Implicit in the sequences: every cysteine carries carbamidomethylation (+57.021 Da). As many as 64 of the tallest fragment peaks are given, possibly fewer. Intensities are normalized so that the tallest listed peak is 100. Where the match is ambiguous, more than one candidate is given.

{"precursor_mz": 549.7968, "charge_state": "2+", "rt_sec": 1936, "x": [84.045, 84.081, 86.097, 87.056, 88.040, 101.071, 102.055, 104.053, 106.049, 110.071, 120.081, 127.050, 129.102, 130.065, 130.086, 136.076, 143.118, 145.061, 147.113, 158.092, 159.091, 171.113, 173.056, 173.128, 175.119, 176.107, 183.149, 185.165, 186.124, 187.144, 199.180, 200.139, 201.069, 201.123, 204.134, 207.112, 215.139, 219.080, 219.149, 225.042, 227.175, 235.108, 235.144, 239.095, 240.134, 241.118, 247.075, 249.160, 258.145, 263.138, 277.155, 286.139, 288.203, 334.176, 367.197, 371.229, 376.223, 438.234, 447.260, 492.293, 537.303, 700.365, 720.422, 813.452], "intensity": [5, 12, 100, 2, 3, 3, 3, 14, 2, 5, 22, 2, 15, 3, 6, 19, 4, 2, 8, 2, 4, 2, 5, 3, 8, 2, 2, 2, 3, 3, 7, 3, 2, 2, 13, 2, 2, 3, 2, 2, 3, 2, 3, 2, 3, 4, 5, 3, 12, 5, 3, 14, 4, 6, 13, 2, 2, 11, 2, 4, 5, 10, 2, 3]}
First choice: N[+0.9840]GLIYVAYGK (0.98)
Modified residues: deamidation on N1 | Mass error: +3.0 ppm | Share of listed intensity explained: 70% | Bond coverage: 8 of 9 | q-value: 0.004
Peak labels: 147.113 (y1) | 204.134 (y2) | 367.197 (y3) | 438.234 (y4) | 537.303 (y5) | 700.365 (y6) | 813.452 (y7) | 173.056 (b2) | 286.139 (b3) | 129.102 (y1-H2O) | 130.086 (y1-NH3) | 186.124 (y2-H2O) | 88.040 (a1) | 145.061 (a2) | 258.145 (a3) | 143.118 (internal-GL-CO) | 171.113 (internal-GL) | 199.180 (internal-LI-CO) | 207.112 (internal-AY-CO) | 227.175 (internal-LI) | 235.108 (internal-AY) | 235.144 (internal-YV-CO) | 249.160 (internal-IY-CO) | 263.138 (internal-YV) | 277.155 (internal-IY) | 334.176 (internal-YVA) | 376.223 (internal-IYV) | 447.260 (internal-GLIY) | 84.081 (Imm-K-NH3) | 86.097 (Imm-L/I) | 136.076 (Imm-Y)

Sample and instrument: Proteolysis was carried out with trypsin. Fragmentation was carried out by HCD, with Q Exactive as the instrument.